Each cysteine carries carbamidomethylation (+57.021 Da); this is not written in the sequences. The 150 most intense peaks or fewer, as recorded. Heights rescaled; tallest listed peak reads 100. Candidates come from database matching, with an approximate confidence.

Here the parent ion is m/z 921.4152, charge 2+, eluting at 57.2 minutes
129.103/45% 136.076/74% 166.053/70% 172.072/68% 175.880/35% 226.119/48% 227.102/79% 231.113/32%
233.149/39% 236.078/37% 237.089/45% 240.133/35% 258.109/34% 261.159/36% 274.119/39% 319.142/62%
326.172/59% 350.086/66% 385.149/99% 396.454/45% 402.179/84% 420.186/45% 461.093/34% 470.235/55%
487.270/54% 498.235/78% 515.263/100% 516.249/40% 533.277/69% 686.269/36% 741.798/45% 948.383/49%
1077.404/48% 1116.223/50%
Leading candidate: GNFTLPEVAECFDEIT
Match probability: 0.85
Chemical formula: C81H120N18O29S; Precursor error: -1.7 ppm; Matched intensity: 31%; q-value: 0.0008
Explained peaks: b2 at 172.072 | y2 at 233.149 | b3 at 319.142 | int PEV at 326.172 | b4-H2O at 402.179 | b4 at 420.186 | b5-H2O at 515.263 | b5-NH3 at 516.249 | b5 at 533.277

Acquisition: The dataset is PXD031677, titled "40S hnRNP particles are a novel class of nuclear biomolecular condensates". The sample was prepared from Homo sapiens. Digested with trypsin.